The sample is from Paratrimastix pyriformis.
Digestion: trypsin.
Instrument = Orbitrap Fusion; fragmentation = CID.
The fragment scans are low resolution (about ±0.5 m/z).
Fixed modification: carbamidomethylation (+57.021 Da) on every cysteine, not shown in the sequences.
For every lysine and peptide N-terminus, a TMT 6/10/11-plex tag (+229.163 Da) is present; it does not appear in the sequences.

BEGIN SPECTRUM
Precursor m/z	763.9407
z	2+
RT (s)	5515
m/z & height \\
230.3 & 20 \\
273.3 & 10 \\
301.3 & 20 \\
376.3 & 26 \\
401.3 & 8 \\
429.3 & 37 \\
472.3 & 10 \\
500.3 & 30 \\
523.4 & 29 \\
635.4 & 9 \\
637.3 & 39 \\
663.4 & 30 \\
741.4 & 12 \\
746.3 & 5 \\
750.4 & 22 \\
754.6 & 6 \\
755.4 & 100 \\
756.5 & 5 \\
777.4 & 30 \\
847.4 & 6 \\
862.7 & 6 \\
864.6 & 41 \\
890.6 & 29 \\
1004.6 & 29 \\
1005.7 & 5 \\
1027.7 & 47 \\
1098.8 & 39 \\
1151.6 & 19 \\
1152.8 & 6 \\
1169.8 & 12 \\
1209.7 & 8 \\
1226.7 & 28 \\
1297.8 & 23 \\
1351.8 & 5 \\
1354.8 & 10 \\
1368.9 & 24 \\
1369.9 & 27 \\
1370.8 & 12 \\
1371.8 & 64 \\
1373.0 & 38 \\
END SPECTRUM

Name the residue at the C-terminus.
Lysine (K).

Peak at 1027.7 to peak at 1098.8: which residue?
That is a gap of 71.1, so it matches alanine (A) (residue mass 71.0).

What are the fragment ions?
y1 (376.3), y2 (523.4), y3 (637.3), y4 (750.4), y5 (864.6), y6 (1027.7), y7 (1098.8), y8 (1226.7), b1 (301.3), b2 (429.3), b3 (500.3), b4 (663.4), b5 (777.4), b6 (890.6), b7 (1004.6), b8 (1151.6), y8-NH3 (1209.7), a1 (273.3), a2 (401.3), a3 (472.3), a4 (635.4), prec-H2O^2 (755.4), b7 iso1 (1005.7), b8 iso1 (1152.8)

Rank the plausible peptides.
AQAYNLNFK
Reliability: 99%

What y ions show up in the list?
y1, y2, y3, y4, y5, y6, y7 and y8.

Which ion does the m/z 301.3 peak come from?
mz=301.3; ion=b1; description=the first residue (A), charge 1+

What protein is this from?
phosphopyruvate hydratase (PAPYR_1396, A0SNX4), residues 255 to 263.